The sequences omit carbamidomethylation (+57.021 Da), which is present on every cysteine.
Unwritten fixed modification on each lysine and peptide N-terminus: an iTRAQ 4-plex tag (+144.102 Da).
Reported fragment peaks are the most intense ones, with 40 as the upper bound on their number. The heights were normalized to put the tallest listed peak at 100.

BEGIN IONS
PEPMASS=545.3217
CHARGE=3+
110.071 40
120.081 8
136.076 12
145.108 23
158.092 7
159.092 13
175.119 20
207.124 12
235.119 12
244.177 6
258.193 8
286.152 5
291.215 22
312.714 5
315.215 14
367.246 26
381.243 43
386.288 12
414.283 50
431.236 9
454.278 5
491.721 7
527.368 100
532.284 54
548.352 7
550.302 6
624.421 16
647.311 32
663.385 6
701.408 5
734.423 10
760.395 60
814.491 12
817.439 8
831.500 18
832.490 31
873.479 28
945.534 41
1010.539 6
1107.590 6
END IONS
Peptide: VAVLPHILDTGAAGR 0.99
Molecular formula: C70[13C]3H124N21[15N]O20
Error: -0.0 ppm
Share of listed intensity explained: 69%
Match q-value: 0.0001
From protein: Protein disulfide-isomerase A6 (Pdia6, Q922R8)
Residues: 299-313
Protein's organism: Mus musculus
Observed mass: 1632.943 Da
Termini: one end was not made by the enzyme
Order taken from the database: G11-G14
Peak labels:
- 110.071: Imm-H
- 145.108: whole tag
- 158.092: y1-17
- 175.119: y1
- 207.124: int PH-28
- 235.119: int PH
- 244.177: b1
- 286.152: y3-17
- 315.215: b2
- 381.243: b6(2+)
- 386.288: a3
- 414.283: b3
- 431.236: y5
- 527.368: b4
- 532.284: y6
- 624.421: b5
- 647.311: y7
- 760.395: y8
- 873.479: y9
- 1010.539: y10
- 1107.590: y11

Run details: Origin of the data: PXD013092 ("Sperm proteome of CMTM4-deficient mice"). Biological source: Mus musculus. Sample conditions: material: sperm; itraq mix: Cmtm4 knockout and wild type. The protein sample was treated with trypsin for digestion. Data acquired on Q Exactive.